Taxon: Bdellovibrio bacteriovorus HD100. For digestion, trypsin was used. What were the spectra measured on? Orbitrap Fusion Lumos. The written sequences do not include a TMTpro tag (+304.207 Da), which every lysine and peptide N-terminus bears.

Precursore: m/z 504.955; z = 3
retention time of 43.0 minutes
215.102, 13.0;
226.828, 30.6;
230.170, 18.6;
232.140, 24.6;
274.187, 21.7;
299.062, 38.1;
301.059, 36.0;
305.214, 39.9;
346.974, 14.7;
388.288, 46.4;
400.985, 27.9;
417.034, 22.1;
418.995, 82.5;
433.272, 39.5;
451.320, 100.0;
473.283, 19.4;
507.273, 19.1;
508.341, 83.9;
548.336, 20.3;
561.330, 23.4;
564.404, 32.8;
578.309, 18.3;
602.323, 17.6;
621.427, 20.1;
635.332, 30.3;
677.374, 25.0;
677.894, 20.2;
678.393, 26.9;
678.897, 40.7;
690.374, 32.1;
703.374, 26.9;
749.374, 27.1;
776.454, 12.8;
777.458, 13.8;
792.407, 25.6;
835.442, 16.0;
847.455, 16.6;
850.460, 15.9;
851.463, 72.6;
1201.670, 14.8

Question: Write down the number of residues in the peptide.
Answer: The peptide has 9 residues.

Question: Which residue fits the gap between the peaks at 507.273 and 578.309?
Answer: It works out to 71.036, which fits alanine (A) (residue mass 71.037).

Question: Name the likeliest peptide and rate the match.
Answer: SDAGNEALK [confident, 99%]

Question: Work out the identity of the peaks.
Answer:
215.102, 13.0 ?;
226.828, 30.6 ?;
230.170, 18.6 ?;
232.140, 24.6 ?;
274.187, 21.7 ?;
299.062, 38.1 ?;
301.059, 36.0 ?;
305.214, 39.9 tag ion;
346.974, 14.7 ?;
388.288, 46.4 ?;
400.985, 27.9 ?;
417.034, 22.1 ?;
418.995, 82.5 ?;
433.272, 39.5 ?;
451.320, 100.0 y1;
473.283, 19.4 ?;
507.273, 19.1 b2;
508.341, 83.9 ?;
548.336, 20.3 ?;
561.330, 23.4 ?;
564.404, 32.8 y2;
578.309, 18.3 b3;
602.323, 17.6 ?;
621.427, 20.1 ?;
635.332, 30.3 b4;
677.374, 25.0 ?;
677.894, 20.2 ?;
678.393, 26.9 ?;
678.897, 40.7 ?;
690.374, 32.1 ?;
703.374, 26.9 ?;
749.374, 27.1 b5;
776.454, 12.8 ?;
777.458, 13.8 ?;
792.407, 25.6 ?;
835.442, 16.0 ?;
847.455, 16.6 ?;
850.460, 15.9 ?;
851.463, 72.6 ?;
1201.670, 14.8 ?

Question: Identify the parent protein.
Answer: Hypervirulence associated protein TUDOR domain-containing protein (Bd2127, Q6ML90), residues 57 to 65.

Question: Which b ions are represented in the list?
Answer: b2, b3, b4 and b5.